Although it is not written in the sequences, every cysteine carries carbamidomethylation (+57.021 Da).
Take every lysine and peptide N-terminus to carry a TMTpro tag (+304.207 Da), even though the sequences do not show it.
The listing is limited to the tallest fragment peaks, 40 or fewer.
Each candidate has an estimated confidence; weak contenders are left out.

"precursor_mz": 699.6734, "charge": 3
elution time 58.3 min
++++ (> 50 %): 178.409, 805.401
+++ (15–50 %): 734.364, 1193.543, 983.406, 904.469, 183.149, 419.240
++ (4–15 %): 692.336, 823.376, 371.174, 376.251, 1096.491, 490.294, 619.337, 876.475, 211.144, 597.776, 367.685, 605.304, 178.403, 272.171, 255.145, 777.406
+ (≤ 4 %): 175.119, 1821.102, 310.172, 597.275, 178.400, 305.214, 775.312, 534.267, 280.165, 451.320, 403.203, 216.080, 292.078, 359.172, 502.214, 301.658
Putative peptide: ANEDAVPLCMSADFPR (near certain)
Calculated mass: 2095.9992 Da | Mass error: -0.4 ppm | Matched intensity: 70% | Source protein: Alpha-ketoglutarate-dependent dioxygenase FTO (FTO, Q9C0B1) | Residues: 163-178 | Organism: Homo sapiens
Marked peaks: 805.40 = b5, 734.36 = b4, 1193.54 = y10, 983.41 = y8, 904.47 = b6, 183.15 = internal PL-CO, 419.24 = y3, 692.34 = y6, 823.38 = y7, 371.17 = internal PLC, 376.25 = b1, 1096.49 = y9, 490.29 = b2, 619.34 = b3, 876.48 = a6, 211.14 = internal PL, 605.30 = y5, 272.17 = y2, 255.15 = y2-NH3, 777.41 = a5, 175.12 = y1, 597.28 = y10²⁺, 305.21 = tag ion, 534.27 = y4, 292.08 = internal CM, 502.21 = internal PLCM

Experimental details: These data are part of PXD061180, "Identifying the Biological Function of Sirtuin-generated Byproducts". Biological source: Homo sapiens. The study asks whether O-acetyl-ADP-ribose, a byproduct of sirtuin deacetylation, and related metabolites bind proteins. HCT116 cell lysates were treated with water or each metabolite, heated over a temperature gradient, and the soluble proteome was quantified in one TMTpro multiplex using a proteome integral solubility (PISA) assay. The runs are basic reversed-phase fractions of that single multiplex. The proteins underwent trypsin digestion. Spectra from Orbitrap Fusion Lumos, fragmentation method HCD.